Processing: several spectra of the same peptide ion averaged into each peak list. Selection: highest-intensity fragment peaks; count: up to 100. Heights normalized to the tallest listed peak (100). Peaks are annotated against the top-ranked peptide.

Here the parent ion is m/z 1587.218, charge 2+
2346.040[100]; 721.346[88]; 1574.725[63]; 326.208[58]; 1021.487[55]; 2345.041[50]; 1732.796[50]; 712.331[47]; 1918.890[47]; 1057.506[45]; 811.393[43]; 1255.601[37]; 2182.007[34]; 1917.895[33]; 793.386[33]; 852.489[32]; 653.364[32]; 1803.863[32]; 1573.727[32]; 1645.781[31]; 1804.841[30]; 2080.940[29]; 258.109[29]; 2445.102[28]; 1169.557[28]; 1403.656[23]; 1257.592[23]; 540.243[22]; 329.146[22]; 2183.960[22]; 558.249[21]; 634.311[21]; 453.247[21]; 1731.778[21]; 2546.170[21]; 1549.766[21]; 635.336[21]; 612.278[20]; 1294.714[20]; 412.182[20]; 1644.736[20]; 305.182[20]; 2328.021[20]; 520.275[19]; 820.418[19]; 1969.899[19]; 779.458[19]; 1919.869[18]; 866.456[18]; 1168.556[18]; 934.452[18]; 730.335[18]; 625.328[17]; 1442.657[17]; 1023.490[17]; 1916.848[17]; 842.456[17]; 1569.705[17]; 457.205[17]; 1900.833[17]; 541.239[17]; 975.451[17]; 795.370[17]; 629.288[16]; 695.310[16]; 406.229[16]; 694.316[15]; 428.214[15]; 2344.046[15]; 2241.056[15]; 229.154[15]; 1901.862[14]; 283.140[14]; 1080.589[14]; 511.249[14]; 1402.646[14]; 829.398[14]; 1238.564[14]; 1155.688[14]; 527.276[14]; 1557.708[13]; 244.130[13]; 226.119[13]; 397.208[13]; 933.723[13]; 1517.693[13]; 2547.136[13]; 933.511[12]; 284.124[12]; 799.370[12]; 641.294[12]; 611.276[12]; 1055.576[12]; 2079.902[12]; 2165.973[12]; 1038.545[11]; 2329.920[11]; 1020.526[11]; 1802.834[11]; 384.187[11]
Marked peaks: {"b3": 258.11, "y3": 305.18, "b4": 329.15, "y4": 406.23, "b5": 457.21, "y5": 520.28, "b6-H2O": 540.24, "b6-NH3": 541.24, "b6": 558.25, "b7-H2O": 611.28, "b7-NH3": 612.28, "b7": 629.29, "y6": 634.31, "b8-H2O": 712.33, "y7": 721.35, "b8": 730.34, "b9-H2O": 811.39, "y8": 820.42, "b9": 829.40, "y9": 934.45, "b10-NH3": 975.45, "y10": 1021.49, "y11": 1168.56, "b12-H2O": 1238.56, "y12": 1255.60, "y13": 1402.65, "y13 13C": 1403.66, "y14": 1517.69, "y15-NH3": 1557.71, "y15": 1574.73, "y16": 1645.78, "y17": 1732.80, "y18": 1803.86, "y18 13C": 1804.84, "b19-H2O": 1900.83, "b19-NH3": 1901.86, "y19": 1917.90, "b19": 1918.89, "b19 13C": 1919.87, "y20": 2080.94, "y21": 2182.01, "y22-NH3": 2328.02, "y22": 2345.04, "y22 13C": 2346.04}
Sequence: ADAAQTATVYTYNASAGN[+0.9840]FSFSNVSNNTSAK (confidence 50%); ADAAQTATVYTYN[+0.9840]ASAGNFSFSNVSNNTSAK (confidence 50%)
Too few site-determining ions to place the modification firmly.

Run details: Source species: Escherichia coli. Peptides were fragmented with HCD.